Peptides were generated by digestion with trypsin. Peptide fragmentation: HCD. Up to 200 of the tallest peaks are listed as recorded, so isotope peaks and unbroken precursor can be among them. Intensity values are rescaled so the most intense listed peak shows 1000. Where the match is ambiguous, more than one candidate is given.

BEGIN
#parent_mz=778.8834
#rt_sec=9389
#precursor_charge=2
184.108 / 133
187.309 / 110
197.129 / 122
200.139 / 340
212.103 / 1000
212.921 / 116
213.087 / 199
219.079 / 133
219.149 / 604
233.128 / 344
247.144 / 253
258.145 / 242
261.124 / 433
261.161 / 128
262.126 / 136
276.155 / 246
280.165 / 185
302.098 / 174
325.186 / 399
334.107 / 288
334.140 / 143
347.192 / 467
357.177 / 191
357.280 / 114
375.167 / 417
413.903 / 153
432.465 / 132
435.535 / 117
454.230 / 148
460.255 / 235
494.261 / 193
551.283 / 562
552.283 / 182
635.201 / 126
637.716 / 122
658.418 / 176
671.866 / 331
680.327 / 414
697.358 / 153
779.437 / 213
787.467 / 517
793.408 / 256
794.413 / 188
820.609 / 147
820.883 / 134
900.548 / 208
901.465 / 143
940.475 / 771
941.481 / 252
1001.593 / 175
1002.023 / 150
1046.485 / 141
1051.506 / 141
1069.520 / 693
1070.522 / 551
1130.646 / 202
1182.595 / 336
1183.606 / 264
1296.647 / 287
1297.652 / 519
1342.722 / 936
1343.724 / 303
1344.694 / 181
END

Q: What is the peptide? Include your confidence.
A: YPNIEFLEGFAEK
Probability correct: 99%

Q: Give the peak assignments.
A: 276.16 y(2)+, 347.19 y(3)+, 494.26 y(4)+, 551.28 y(5)+, 680.33 y(6)+, 793.41 y(7)+, 940.48 y(8)+, 1069.52 y(9)+, 1182.60 y(10)+, 1296.65 y(11)+, 697.36 y(12)++, 261.12 b(2)+, 375.17 b(3)+, 258.15 y(2)-H2O+, 1051.51 y(9)-H2O+, 1046.49 b(9)-NH3+, 233.13 a(2)+, 325.19 internal PNI, 334.14 internal EGF, 357.18 internal NIE, 454.23 internal PNIE, 262.13 b(2)+ isotope, 552.28 y(5)+ isotope, 794.41 y(7)+ isotope, 941.48 y(8)+ isotope, 1070.52 y(9)+ isotope, 1183.61 y(10)+ isotope
Looks chimeric with: FVDAM[+15.9949]ADDLPDETIEEIIRK (3+), giving 247.14 b(2)+, 787.47 y(6)+, 900.55 y(7)+, 1001.59 y(8)+, 1130.65 y(9)+, 1342.72 y(11)+